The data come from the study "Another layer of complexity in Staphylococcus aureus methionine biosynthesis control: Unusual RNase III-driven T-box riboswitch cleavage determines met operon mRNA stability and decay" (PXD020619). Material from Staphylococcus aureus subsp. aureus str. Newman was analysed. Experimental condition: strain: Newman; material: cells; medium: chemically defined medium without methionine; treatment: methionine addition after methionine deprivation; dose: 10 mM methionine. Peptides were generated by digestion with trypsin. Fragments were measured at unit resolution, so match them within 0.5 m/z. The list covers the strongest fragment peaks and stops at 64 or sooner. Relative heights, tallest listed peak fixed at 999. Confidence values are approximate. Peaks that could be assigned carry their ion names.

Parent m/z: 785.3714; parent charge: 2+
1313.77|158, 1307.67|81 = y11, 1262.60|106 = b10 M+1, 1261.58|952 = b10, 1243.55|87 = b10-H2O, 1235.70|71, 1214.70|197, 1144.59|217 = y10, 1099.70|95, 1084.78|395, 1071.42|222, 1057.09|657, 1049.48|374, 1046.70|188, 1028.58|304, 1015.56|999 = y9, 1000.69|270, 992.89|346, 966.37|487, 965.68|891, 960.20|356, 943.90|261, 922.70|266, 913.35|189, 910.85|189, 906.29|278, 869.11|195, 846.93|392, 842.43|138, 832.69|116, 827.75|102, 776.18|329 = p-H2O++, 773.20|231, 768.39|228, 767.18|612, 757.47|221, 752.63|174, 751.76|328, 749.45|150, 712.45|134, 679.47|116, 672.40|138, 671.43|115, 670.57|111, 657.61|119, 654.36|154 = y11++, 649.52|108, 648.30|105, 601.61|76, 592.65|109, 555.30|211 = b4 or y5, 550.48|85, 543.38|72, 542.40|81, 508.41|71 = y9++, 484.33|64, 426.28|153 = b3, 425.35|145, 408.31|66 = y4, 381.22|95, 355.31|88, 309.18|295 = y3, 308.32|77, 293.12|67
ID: DFYEPFESFVPGK(+8) (very strong)
Modified residues: a heavy SILAC label on K13
Elemental formula: C70[13C]6H100N12[15N]2O22
Error: +0.2 ppm
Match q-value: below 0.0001
Species: Staphylococcus aureus
Neutral mass: 1568.728 Da
Order taken from the database: D1-F2, P5-F9, P11-K13